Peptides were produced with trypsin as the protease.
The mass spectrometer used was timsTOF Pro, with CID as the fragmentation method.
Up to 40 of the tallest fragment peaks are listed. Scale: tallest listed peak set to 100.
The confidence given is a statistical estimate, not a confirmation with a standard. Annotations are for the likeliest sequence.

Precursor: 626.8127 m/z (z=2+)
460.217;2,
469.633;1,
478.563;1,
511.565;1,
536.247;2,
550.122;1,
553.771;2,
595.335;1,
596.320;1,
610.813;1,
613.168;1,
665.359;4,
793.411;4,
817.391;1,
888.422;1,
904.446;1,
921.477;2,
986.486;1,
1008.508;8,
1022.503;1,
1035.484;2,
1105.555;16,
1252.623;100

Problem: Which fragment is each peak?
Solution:
- b4, 460.217
- y7, 665.359
- y8, 793.411
- b8, 817.391
- b9, 888.422
- y9-NH3, 904.446
- y9, 921.477
- y10, 1008.508
- b10, 1035.484
- y11, 1105.555
- precursor, 1252.623

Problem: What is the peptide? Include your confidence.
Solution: FPSQQAASAFAK (confidence 99%)

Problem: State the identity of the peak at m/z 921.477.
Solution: The peak at m/z 921.477 is the ion y9, which here means the last 9 residues (QQAASAFAK), charge 1+.